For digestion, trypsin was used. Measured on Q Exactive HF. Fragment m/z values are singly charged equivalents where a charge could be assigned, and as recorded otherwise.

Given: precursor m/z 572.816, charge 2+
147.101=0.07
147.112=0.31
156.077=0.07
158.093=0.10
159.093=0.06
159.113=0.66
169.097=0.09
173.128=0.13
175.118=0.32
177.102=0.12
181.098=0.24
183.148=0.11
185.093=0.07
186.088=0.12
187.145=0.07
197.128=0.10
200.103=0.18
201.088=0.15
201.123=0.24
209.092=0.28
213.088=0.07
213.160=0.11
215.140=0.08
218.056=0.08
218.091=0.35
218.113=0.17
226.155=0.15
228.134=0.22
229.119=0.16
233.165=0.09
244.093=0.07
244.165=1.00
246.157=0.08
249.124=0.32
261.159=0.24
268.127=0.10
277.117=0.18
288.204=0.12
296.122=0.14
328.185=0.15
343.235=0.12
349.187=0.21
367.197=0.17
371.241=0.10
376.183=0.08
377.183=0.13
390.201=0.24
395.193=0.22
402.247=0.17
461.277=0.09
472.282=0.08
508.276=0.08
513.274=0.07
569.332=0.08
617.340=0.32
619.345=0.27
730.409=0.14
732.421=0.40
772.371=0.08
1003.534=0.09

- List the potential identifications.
  EPSVLFEVPK
Chance of being right: 99%
Could also be: nothing close

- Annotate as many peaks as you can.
  y2 244.165 | y6 732.421 | y1 147.112 | b2-H2O 209.092 | y5 619.345 | int(LFE) 390.201 | b4-H2O 395.193 | y2-H2O 226.155 | b3-H2O 296.122 | y3 343.235 | b5-H2O 508.276 | int(FEV) 376.183 | y4 472.282